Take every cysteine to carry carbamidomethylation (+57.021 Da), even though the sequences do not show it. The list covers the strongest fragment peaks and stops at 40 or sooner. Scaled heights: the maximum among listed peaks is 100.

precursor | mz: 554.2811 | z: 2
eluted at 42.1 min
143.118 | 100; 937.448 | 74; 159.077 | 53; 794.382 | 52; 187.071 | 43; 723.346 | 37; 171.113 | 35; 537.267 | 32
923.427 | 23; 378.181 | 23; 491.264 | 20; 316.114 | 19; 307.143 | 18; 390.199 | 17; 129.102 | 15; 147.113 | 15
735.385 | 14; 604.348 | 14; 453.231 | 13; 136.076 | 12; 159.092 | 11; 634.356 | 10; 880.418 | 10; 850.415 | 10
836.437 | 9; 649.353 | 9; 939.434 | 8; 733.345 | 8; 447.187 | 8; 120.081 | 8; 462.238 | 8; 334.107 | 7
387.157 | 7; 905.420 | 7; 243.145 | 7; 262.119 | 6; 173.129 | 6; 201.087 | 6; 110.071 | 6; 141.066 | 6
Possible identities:
  AVSDMLIACK (0.99)
Modified residues: only the fixed ones; Intensity explained: 45%; Bonds covered: 8 of 9; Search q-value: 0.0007; Protein: Talin-2 (Tln2, Q71LX4); Location: 2123-2132; Measured neutral mass: 1106.548 Da; Order not fixed by the main ion series: A1-V2
Ion assignments: 129.102 = y1-18 | 143.118 = a2 | 147.113 = y1 | 171.113 = b2 | 307.143 = y2 | 334.107 = internal SDM | 378.181 = y3 | 447.187 = internal SDML | 491.264 = y4 | 604.348 = y5 | 735.385 = y6 | 850.415 = y7 | 937.448 = y8

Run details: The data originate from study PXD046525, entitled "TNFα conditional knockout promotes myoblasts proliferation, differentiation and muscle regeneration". The origin of the sample is Mus musculus. Experimental condition: material: primary myoblasts; genotype: floxed control (Tnf flox); time: 2 days differentiation; extract: cytoplasmic protein fraction. Digestion: trypsin. Fragment spectra were generated by HCD and measured on Orbitrap Exploris 480.